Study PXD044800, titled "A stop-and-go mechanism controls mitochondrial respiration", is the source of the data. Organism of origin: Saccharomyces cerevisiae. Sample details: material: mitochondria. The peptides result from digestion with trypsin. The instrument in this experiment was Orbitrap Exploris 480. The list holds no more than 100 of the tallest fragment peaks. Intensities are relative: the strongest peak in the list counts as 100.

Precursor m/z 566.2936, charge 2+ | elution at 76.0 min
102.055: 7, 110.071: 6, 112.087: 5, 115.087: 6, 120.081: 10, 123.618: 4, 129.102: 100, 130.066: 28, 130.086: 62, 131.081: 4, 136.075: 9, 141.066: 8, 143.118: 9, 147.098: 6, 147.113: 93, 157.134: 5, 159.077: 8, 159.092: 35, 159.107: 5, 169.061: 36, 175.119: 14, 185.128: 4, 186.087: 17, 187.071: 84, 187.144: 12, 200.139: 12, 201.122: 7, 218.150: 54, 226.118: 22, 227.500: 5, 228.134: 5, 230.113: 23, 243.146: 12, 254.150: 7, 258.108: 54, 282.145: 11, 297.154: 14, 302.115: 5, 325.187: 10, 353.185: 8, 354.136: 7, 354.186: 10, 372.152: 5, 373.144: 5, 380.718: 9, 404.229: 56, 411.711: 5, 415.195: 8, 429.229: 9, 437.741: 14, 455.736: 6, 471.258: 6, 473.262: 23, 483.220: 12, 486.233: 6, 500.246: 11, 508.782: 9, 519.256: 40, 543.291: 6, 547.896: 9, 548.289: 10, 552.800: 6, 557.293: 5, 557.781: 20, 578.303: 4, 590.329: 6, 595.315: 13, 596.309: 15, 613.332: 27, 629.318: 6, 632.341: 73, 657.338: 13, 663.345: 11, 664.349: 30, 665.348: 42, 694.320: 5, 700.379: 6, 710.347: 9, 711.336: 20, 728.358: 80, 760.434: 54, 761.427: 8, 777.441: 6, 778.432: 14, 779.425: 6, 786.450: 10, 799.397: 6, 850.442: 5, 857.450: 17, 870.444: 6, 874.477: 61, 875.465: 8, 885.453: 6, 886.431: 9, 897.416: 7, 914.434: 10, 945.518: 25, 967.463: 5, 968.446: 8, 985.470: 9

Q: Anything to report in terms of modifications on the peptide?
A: Yes, this peptide has formylation on the N-terminus.

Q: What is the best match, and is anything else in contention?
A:
1) [Formyl]-SAANKLDWAK	highly likely

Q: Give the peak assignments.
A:
* 129.102 = y1-H2O
* 130.086 = y1-NH3
* 147.113 = y1
* 159.077 = a2
* 159.092 = W immonium
* 169.061 = b2-H2O
* 186.087 = internal-AN
* 187.071 = b2
* 200.139 = y2-H2O
* 201.122 = y2-NH3
* 218.150 = y2
* 230.113 = a3
* 243.146 = internal-NK
* 258.108 = b3
* 302.115 = internal-DW
* 372.152 = b4
* 380.718 = y6++
* 404.229 = y3
* 415.195 = internal-LDW
* 429.229 = y7-NH3++
* 437.741 = y7++
* 471.258 = internal-NKLD
* 473.262 = y8++
* 483.220 = b5-NH3
* 486.233 = internal-LDWA
* 500.246 = b5
* 508.782 = y9++
* 519.256 = y4
* 543.291 = internal-KLDW
* 557.293 = parent-H2O++
* 557.781 = parent-NH3++
* 595.315 = b6-H2O
* 596.309 = b6-NH3
* 613.332 = b6
* 632.341 = y5
* 710.347 = b7-H2O
* 711.336 = b7-NH3
* 728.358 = b7
* 760.434 = y6
* 857.450 = y7-NH3
* 874.477 = y7
* 897.416 = b8-NH3
* 914.434 = b8
* 945.518 = y8
* 967.463 = b9-H2O
* 968.446 = b9-NH3
* 985.470 = b9

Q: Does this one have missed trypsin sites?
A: Yes, 1; the enzyme did not cut after K5.

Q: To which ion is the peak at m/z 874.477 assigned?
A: The peak at m/z 874.477 comes from y7, that is, the last 7 residues (NKLDWAK), charge 1+.